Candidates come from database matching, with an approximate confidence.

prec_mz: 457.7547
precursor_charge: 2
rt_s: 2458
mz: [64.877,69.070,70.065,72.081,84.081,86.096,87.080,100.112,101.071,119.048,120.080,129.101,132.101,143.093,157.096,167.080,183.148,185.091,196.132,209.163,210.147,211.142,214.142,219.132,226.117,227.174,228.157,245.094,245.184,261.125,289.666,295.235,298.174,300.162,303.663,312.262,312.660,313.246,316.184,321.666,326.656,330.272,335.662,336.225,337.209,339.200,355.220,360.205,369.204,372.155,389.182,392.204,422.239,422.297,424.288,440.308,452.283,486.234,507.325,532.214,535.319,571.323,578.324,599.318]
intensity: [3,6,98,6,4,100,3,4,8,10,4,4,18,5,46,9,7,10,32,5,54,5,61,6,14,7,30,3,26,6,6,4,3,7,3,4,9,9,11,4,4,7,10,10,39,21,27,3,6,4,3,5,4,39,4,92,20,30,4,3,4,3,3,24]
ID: IPQIM(ox)PSI, 0.90
Modifications: oxidation on M5; Calculated mass: 913.4943 Da; Cleavages seen: 6 of 7; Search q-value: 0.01; Protein's organism: Homo sapiens; Measured neutral mass: 913.495 Da; Residues whose order the peaks leave open: I1-P2
Peak assignments: Imm-P (70.065), Imm-L/I (86.096), Imm-Q (101.071), y1 (132.101), a2 (183.148), b2 (211.142), y2 (219.132), y3-H2O (298.174), y3 (316.184), b3 (339.200), internal QIM(ox) (389.182), a4 (424.288), b4 (452.283), internal PQIM(ox) (486.234), b5-CH4SO (535.319), a5 (571.323), b5 (599.318)

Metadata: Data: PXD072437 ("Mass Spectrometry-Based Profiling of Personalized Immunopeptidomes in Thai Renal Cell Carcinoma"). The specimen is from Homo sapiens. The sample: material: kidney tumour tissue; clinical group: renal cell carcinoma; extract: HLA class I immunopeptides (W6/32 immunoprecipitation); fraction: 6. Prep note: protease digestion skipped. Instrument for these spectra: Q Exactive HF.